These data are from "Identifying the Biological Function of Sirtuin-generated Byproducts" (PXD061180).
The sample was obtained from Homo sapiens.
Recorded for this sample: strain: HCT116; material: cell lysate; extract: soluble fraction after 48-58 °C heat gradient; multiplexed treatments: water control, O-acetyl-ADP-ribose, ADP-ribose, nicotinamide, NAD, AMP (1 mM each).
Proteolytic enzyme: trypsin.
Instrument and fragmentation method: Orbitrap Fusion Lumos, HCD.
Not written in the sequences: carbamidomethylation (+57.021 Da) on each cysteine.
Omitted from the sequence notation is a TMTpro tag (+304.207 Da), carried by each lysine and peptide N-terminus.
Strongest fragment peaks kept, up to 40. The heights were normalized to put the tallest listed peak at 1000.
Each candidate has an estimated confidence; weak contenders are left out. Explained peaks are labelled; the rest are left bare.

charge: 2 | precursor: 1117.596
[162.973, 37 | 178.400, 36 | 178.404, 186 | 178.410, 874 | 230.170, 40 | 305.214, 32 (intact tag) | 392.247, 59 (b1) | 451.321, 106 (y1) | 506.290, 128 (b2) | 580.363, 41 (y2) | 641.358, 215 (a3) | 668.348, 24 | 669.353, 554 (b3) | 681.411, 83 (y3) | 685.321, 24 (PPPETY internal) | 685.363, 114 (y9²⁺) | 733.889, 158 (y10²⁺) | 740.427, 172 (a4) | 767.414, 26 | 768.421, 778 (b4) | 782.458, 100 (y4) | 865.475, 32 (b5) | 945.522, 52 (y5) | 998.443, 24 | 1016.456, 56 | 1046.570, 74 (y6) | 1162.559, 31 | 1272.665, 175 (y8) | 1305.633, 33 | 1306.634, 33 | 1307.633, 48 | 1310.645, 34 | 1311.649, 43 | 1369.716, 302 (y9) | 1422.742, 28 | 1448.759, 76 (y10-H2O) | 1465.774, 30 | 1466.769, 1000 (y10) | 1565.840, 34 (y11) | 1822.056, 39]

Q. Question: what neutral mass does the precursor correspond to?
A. Result 2233.177 Da; calc: (m/z − 1.00728) × 2.

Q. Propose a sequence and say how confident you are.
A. SNYVPPPETYTTEK (confidence 99%)

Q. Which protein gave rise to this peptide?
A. UPF0690 protein C1orf52 (C1orf52, Q8N6N3), residues 102 to 115.